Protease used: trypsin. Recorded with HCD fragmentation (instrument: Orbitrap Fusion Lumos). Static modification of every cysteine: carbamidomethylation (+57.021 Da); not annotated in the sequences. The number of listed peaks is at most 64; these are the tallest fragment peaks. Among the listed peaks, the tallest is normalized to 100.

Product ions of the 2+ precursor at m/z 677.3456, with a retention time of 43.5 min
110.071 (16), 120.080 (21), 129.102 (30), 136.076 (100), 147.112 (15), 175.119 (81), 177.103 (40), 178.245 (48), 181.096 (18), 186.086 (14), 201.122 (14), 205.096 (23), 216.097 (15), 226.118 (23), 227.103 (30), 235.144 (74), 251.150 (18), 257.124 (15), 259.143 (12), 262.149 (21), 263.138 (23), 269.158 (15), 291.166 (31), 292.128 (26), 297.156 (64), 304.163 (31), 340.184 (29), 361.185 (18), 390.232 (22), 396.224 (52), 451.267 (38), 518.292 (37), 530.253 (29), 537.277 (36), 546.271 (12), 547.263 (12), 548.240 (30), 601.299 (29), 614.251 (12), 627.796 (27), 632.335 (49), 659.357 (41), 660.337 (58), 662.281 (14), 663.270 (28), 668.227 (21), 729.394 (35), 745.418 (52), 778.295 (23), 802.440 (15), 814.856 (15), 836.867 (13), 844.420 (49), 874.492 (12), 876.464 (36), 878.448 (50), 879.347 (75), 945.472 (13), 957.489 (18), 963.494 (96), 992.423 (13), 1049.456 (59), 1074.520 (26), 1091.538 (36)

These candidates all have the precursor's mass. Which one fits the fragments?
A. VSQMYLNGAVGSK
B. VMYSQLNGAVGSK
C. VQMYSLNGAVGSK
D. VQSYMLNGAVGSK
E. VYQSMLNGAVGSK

Selected: E, VYQSMLNGAVGSK. Ion matches (b and y): 6 for A, 6 for B, 6 for C, 7 for D and 11 for E.

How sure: firm, 99%
Fragment annotation:
129.102,y1-H2O
136.076,immonium Y
147.112,y1
235.144,a2
263.138,b2
291.166,y3
390.232,y4
518.292,y6
537.277,y11-H2O(2+)
546.271,y11(2+)
632.335,y7
745.418,y8
876.464,y9
945.472,y10-H2O
963.494,y10
1074.520,y11-NH3
1091.538,y11